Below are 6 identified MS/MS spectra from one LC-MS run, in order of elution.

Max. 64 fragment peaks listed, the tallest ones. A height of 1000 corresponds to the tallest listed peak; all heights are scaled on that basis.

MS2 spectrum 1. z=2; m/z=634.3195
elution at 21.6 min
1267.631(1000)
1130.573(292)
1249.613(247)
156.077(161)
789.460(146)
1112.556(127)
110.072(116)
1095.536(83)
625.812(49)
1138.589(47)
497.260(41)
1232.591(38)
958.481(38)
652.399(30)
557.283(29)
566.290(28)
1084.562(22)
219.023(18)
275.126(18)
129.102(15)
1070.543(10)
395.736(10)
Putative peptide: EAYDRRLAHH (90%)
Error: +2.1 ppm
Protein match: DNA replication licensing factor MCM4 (MCM4, P33991)
Explained peaks:
1267.631(1000) precursor
1130.573(292) ?
1249.613(247) ?
156.077(161) y1
789.460(146) y6
1112.556(127) b9
110.072(116) immonium H
1095.536(83) b9-NH3
625.812(49) precursor-NH3++
1138.589(47) y9
497.260(41) ?
1232.591(38) ?
958.481(38) b8-NH3
652.399(30) ?
557.283(29) ?
566.290(28) ?
1084.562(22) a9
219.023(18) ?
275.126(18) y2-H2O
129.102(15) ?
1070.543(10) ?
395.736(10) ?

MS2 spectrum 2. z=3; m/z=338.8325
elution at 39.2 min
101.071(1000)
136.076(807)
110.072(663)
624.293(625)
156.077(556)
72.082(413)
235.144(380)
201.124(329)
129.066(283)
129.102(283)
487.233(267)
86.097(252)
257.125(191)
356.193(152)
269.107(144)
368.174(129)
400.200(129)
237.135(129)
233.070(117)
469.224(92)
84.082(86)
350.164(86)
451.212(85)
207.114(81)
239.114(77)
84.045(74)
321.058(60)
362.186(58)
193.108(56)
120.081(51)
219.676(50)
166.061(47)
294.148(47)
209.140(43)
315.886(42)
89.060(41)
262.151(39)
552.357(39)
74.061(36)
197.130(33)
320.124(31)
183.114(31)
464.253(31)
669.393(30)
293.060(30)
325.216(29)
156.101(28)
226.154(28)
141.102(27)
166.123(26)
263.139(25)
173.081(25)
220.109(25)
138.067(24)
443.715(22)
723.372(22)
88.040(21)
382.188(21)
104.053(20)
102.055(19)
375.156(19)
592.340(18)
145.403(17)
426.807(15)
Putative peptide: GAYVHMVTH (99%)
Error: +0.4 ppm
Protein match: Bax inhibitor 1 (TMBIM6, P55061)
Explained peaks:
101.071(1000) a2
136.076(807) immonium Y
110.072(663) immonium H
624.293(625) y5
156.077(556) y1
72.082(413) immonium V
235.144(380) internal YV-CO
201.124(329) internal VT
129.066(283) b2
129.102(283) ?
487.233(267) y4
86.097(252) ?
257.125(191) y2
356.193(152) y3
269.107(144) internal HM
368.174(129) internal VHM
400.200(129) internal YVH
237.135(129) internal VH
233.070(117) ?
469.224(92) y4-H2O
84.082(86) ?
350.164(86) ?
451.212(85) ?
207.114(81) ?
239.114(77) y2-H2O
84.045(74) ?
321.058(60) ?
362.186(58) y6++
193.108(56) ?
120.081(51) ?
219.676(50) ?
166.061(47) ?
294.148(47) ?
209.140(43) internal VH-CO
315.886(42) ?
89.060(41) ?
262.151(39) ?
552.357(39) ?
74.061(36) immonium T
197.130(33) ?
320.124(31) ?
183.114(31) internal VT-H2O
464.253(31) ?
669.393(30) ?
293.060(30) ?
325.216(29) ?
156.101(28) ?
226.154(28) ?
141.102(27) ?
166.123(26) ?
263.139(25) internal YV
173.081(25) ?
220.109(25) ?
138.067(24) y1-H2O
443.715(22) y7++
723.372(22) ?
88.040(21) ?
382.188(21) ?
104.053(20) immonium M
102.055(19) ?
375.156(19) ?
592.340(18) ?
145.403(17) ?
426.807(15) ?

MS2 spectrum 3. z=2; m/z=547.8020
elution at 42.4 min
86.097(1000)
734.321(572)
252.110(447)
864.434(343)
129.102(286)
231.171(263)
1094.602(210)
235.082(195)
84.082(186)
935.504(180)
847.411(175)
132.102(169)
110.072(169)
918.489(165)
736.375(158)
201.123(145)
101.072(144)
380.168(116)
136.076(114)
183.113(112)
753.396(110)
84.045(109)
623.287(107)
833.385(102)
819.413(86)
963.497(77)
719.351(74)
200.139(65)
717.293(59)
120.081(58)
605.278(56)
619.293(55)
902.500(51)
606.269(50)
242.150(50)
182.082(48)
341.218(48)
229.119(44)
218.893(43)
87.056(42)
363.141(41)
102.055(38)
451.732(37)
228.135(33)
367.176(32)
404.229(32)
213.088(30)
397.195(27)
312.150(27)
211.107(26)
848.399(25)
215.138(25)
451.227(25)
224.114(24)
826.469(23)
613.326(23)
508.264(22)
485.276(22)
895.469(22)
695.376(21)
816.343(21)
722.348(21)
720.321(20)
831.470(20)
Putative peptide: NHQKDIQVL (99%)
Error: +1.3 ppm
Protein match: E3 ubiquitin-protein transferase RMND5A (RMND5A, Q9H871)
Explained peaks:
86.097(1000) immonium L/I
734.321(572) ?
252.110(447) b2
864.434(343) b7
129.102(286) ?
231.171(263) y2
1094.602(210) precursor
235.082(195) b2-NH3
84.082(186) immonium K-NH3
935.504(180) a8
847.411(175) b7-NH3
132.102(169) y1
110.072(169) immonium H
918.489(165) ?
736.375(158) b6
201.123(145) internal DI-CO
101.072(144) immonium Q
380.168(116) b3
136.076(114) ?
183.113(112) ?
753.396(110) ?
84.045(109) immonium Q-NH3
623.287(107) b5
833.385(102) ?
819.413(86) ?
963.497(77) b8
719.351(74) b6-NH3
200.139(65) internal QV-CO
717.293(59) ?
120.081(58) ?
605.278(56) b5-H2O
619.293(55) ?
902.500(51) ?
606.269(50) b5-NH3
242.150(50) internal IQ
182.082(48) ?
341.218(48) y3-H2O
229.119(44) internal DI
218.893(43) ?
87.056(42) a1
363.141(41) b3-NH3
102.055(38) ?
451.732(37) ?
228.135(33) internal QV
367.176(32) ?
404.229(32) ?
213.088(30) ?
397.195(27) ?
312.150(27) b5++
211.107(26) ?
848.399(25) ?
215.138(25) ?
451.227(25) ?
224.114(24) a2
826.469(23) y7-NH3
613.326(23) ?
508.264(22) b4
485.276(22) internal QKDI
895.469(22) ?
695.376(21) ?
816.343(21) ?
722.348(21) ?
720.321(20) ?
831.470(20) ?

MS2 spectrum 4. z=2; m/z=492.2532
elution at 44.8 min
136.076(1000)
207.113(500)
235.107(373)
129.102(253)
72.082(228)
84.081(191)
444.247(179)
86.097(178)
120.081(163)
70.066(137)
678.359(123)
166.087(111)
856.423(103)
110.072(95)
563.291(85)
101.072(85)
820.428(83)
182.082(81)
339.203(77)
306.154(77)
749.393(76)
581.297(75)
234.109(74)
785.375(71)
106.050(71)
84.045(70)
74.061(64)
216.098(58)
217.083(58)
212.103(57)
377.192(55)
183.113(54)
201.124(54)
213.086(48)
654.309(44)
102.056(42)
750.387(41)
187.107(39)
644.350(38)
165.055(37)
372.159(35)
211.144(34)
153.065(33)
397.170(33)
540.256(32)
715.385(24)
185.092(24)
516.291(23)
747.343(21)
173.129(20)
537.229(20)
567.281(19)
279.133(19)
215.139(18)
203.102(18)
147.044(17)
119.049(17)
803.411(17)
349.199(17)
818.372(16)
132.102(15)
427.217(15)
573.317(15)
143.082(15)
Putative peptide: YAAPHPLQS (99%)
Error: +4.7 ppm
Protein match: Proline-rich protein 12 (PRR12, Q9ULL5)
Explained peaks:
136.076(1000) immonium Y
207.113(500) a2
235.107(373) b2
129.102(253) ?
72.082(228) ?
84.081(191) ?
444.247(179) y4
86.097(178) immonium L/I
120.081(163) ?
70.066(137) immonium P
678.359(123) y6
166.087(111) ?
856.423(103) ?
110.072(95) immonium H
563.291(85) y5-H2O
101.072(85) immonium Q
820.428(83) y8
182.082(81) ?
339.203(77) internal PLQ
306.154(77) internal APH
749.393(76) y7
581.297(75) y5
234.109(74) y2
785.375(71) ?
106.050(71) y1
84.045(70) immonium Q-NH3
74.061(64) ?
216.098(58) y2-H2O
217.083(58) y2-NH3
212.103(57) ?
377.192(55) internal AAPH
183.113(54) ?
201.124(54) ?
213.086(48) ?
654.309(44) ?
102.056(42) ?
750.387(41) b7
187.107(39) ?
644.350(38) ?
165.055(37) ?
372.159(35) ?
211.144(34) internal PL
153.065(33) ?
397.170(33) ?
540.256(32) b5
715.385(24) ?
185.092(24) ?
516.291(23) ?
747.343(21) ?
173.129(20) ?
537.229(20) ?
567.281(19) ?
279.133(19) ?
215.139(18) ?
203.102(18) ?
147.044(17) ?
119.049(17) ?
803.411(17) y8-NH3
349.199(17) ?
818.372(16) ?
132.102(15) ?
427.217(15) y4-NH3
573.317(15) internal PHPLQ
143.082(15) internal AA

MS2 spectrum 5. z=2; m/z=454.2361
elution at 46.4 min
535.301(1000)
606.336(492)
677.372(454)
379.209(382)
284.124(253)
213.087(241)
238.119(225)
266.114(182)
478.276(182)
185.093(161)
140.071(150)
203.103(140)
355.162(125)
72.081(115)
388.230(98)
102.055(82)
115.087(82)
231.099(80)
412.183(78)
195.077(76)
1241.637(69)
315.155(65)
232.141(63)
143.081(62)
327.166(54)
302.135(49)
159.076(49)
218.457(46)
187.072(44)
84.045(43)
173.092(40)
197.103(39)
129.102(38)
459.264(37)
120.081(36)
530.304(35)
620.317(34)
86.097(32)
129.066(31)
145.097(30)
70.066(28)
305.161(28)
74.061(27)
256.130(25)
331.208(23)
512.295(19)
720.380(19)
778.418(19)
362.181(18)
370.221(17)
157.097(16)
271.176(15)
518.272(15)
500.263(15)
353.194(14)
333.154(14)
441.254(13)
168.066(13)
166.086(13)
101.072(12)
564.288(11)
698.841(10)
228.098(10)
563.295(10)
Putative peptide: ETAAGVGRF (99%)
Error: +1.9 ppm
Protein match: Transducin beta-like protein 3 (TBL3, Q12788)
Explained peaks:
535.301(1000) y5
606.336(492) y6
677.372(454) y7
379.209(382) y3
284.124(253) b3-H2O
213.087(241) b2-H2O
238.119(225) ?
266.114(182) ?
478.276(182) y4
185.093(161) ?
140.071(150) ?
203.103(140) a2
355.162(125) b4-H2O
72.081(115) immonium V
388.230(98) ?
102.055(82) a1
115.087(82) internal AA-CO
231.099(80) b2
412.183(78) b5-H2O
195.077(76) ?
1241.637(69) ?
315.155(65) ?
232.141(63) ?
143.081(62) internal AA
327.166(54) ?
302.135(49) b3
159.076(49) ?
218.457(46) ?
187.072(44) ?
84.045(43) immonium E-H2O
173.092(40) internal TA
197.103(39) ?
129.102(38) internal GV-CO
459.264(37) ?
120.081(36) immonium F
530.304(35) ?
620.317(34) ?
86.097(32) ?
129.066(31) internal AG
145.097(30) internal TA-CO
70.066(28) ?
305.161(28) y2-NH3
74.061(27) immonium T
256.130(25) ?
331.208(23) ?
512.295(19) ?
720.380(19) ?
778.418(19) y8
362.181(18) y3-NH3
370.221(17) internal GVGR
157.097(16) internal GV
271.176(15) ?
518.272(15) y5-NH3
500.263(15) ?
353.194(14) ?
333.154(14) ?
441.254(13) ?
168.066(13) ?
166.086(13) y1
101.072(12) internal AG-CO
564.288(11) ?
698.841(10) ?
228.098(10) ?
563.295(10) ?

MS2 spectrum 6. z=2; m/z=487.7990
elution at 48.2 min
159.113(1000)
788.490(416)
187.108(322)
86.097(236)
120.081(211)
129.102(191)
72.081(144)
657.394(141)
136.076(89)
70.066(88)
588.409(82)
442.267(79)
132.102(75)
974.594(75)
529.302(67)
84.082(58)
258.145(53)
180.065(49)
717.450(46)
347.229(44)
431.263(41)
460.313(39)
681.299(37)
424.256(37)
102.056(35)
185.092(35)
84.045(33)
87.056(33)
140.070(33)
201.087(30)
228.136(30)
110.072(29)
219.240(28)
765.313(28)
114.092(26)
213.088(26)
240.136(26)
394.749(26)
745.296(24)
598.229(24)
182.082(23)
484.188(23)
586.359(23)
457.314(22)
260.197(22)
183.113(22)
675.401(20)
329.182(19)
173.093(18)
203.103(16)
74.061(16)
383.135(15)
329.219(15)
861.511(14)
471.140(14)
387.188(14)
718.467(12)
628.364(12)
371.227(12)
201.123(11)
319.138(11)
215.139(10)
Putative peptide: SVAEKLSKL (99%)
Error: +2.7 ppm
Protein match: Spatacsin (SPG11, Q96JI7)
Explained peaks:
159.113(1000) a2
788.490(416) y7
187.108(322) b2
86.097(236) immonium L/I
120.081(211) ?
129.102(191) ?
72.081(144) immonium V
657.394(141) ?
136.076(89) ?
70.066(88) ?
588.409(82) y5
442.267(79) internal AEKL
132.102(75) y1
974.594(75) precursor
529.302(67) ?
84.082(58) immonium K-NH3
258.145(53) b3
180.065(49) ?
717.450(46) y6
347.229(44) y3
431.263(41) ?
460.313(39) y4
681.299(37) ?
424.256(37) ?
102.056(35) immonium E
185.092(35) ?
84.045(33) immonium E-H2O
87.056(33) ?
140.070(33) ?
201.087(30) internal AE
228.136(30) ?
110.072(29) ?
219.240(28) ?
765.313(28) ?
114.092(26) y1-H2O
213.088(26) ?
240.136(26) b3-H2O
394.749(26) y7++
745.296(24) ?
598.229(24) ?
182.082(23) ?
484.188(23) ?
586.359(23) ?
457.314(22) internal KLSK
260.197(22) y2
183.113(22) internal LS-H2O
675.401(20) ?
329.182(19) internal AEK
173.093(18) internal AE-CO
203.103(16) ?
74.061(16) ?
383.135(15) ?
329.219(15) y3-H2O
861.511(14) ?
471.140(14) ?
387.188(14) b4
718.467(12) ?
628.364(12) b6
371.227(12) internal EKL
201.123(11) internal LS
319.138(11) ?
215.139(10) ?

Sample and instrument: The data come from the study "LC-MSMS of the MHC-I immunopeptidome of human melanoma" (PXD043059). The sample was sourced from Homo sapiens. The peptides were measured without protease digestion. Measured on orbitrap.